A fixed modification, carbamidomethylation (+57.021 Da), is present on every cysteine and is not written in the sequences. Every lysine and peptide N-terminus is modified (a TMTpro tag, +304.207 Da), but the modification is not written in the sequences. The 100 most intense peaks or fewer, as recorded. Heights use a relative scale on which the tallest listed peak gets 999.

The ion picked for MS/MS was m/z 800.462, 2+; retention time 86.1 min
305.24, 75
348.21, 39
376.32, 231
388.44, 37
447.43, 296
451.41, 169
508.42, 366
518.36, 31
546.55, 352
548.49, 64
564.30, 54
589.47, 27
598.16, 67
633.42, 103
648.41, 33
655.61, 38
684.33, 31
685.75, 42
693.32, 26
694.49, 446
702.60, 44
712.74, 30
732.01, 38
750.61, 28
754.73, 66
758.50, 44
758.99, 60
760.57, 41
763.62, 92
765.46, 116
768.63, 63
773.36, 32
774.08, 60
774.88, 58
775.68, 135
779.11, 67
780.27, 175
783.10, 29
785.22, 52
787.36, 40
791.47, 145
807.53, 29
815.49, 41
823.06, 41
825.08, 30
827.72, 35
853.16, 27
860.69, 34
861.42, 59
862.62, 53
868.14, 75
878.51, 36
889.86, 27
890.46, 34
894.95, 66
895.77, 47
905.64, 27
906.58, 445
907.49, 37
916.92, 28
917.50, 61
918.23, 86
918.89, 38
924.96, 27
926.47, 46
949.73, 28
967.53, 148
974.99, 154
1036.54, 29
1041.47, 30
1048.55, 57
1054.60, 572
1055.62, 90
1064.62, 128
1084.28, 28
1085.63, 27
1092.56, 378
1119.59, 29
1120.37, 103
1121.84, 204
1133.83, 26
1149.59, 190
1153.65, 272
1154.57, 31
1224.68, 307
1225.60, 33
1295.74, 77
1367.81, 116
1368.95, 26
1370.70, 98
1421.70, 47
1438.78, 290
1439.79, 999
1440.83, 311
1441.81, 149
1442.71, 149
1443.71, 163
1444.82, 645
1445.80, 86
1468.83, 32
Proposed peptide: AAVSCLWGK
Confidence in the match: 99%
Other possibilities: n/a
Modified residues: only the fixed ones
Elemental formula: C60[13C]14H120N14[15N]4O18S
Calculated monoisotopic mass: 1598.9100 Da
Intensity explained: 43%
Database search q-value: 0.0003
Measured neutral mass: 1598.909 Da
Stretches of unproven order: none
Fragment matches:
1054.60 y6
694.49 y3
906.58 b6
1092.56 b7
508.42 y2
546.55 b3
1224.68 y8
447.43 b2
1153.65 y7
376.32 b1
1149.59 b8
451.41 y1
967.53 y5
791.47 precursor-H2O++
1064.62 a7
765.46 a5
633.42 b4
1055.62 y6 iso1
907.49 b6 iso1
1225.60 y8 iso1
518.36 a3
1154.57 y7 iso1
1036.54 y6-H2O
807.53 y4

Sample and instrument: Sample from Mus musculus. Conditions of this sample: material: retina; mixed conditions: nine mouse strains at 4, 12 and 18 months, both sexes, plus pooled carrier channel. Enzymatic digestion was performed using trypsin. The mass spectrometer used was Orbitrap Eclipse, with CID as the fragmentation method. Expect fragment mass errors of up to 0.5 m/z.